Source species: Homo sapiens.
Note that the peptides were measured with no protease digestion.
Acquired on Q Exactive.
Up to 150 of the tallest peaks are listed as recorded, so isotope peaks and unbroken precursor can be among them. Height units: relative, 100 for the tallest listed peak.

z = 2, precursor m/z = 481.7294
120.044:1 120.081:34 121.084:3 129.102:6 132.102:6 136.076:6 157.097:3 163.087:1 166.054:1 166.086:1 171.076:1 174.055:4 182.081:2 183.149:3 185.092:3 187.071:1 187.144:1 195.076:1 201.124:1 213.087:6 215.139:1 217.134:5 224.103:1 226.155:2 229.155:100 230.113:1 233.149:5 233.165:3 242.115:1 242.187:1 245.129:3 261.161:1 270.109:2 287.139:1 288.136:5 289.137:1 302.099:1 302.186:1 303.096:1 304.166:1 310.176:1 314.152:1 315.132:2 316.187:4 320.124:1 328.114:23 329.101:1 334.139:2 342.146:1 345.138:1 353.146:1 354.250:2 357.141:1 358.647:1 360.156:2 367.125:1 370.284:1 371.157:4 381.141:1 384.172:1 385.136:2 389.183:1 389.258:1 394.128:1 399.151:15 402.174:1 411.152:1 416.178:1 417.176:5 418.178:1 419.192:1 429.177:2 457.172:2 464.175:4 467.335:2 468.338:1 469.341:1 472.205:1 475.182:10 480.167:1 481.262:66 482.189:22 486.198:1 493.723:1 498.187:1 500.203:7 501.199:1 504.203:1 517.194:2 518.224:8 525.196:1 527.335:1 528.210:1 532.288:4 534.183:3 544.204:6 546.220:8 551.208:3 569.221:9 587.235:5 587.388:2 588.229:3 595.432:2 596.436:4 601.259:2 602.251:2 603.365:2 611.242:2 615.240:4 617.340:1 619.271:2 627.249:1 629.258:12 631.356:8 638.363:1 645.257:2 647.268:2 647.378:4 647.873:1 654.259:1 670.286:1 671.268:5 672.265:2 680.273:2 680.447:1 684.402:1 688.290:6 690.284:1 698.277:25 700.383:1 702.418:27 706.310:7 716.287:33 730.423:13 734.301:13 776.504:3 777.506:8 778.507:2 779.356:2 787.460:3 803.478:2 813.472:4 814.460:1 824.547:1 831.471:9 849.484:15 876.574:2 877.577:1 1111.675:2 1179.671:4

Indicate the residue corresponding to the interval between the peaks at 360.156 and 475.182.
The gap amounts to 115.026; the matching residue is aspartate (D) at residue mass 115.027.

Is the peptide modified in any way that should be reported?
Modifications to report: none.

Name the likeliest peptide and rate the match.
FPDDATSPL
Confidence: 99%

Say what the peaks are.
229.155 y2
120.081 imm. F
716.287 b7-18
328.114 int PDD
399.151 int PDDA
734.301 b7
629.258 b6-18
475.182 b4
518.224 a5
546.220 b5
500.203 int PDDAT
132.102 y1
587.235 int PDDATS
217.134 a2
316.187 y3
121.084 imm. F isotope
245.129 b2
360.156 b3
647.268 b6
619.271 a6
457.172 b4-18
302.099 int DDA
528.210 b5-18
342.146 b3-18

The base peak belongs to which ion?
The ion at m/z 229.155 is y2, corresponding to the last 2 residues (PL), charge 1+.

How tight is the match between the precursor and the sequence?
The calculated m/z comes out at 481.7269, for an error of +5.2 ppm.

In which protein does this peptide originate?
Importin subunit alpha-1 (KPNA2, P52292), residues 56 to 64.